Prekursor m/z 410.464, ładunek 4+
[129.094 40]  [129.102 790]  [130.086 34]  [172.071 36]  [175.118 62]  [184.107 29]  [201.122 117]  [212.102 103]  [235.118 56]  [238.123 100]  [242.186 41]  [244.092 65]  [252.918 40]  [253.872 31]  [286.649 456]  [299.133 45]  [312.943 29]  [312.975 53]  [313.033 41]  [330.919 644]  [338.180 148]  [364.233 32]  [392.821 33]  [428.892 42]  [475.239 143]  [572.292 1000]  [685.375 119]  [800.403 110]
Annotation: y1 = 175.12 | y2 = 338.18 | y3 = 475.24 | y3^2 = 238.12 | y4 = 572.29 | y4^2 = 286.65 | y5 = 685.38 | y6 = 800.40 | b2 = 242.19 | int(GN) = 172.07 | int(PN-CO) = 184.11 | int(PN) = 212.10 | int(PH) = 235.12 | int(GAD) = 244.09 | int(PNS) = 299.13
Candidate: LKPNSGNGADLPHYR (99%)
PTMs: none
Elemental formula: C71H111N23O22
Calculated monoisotopic mass: 1637.8274 Da
Intensity explained: 57%

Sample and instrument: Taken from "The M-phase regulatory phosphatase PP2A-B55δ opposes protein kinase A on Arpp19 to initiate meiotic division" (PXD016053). Organism(s): Xenopus laevis. Proteolysis was carried out with trypsin. Source instrument: Q Exactive Plus.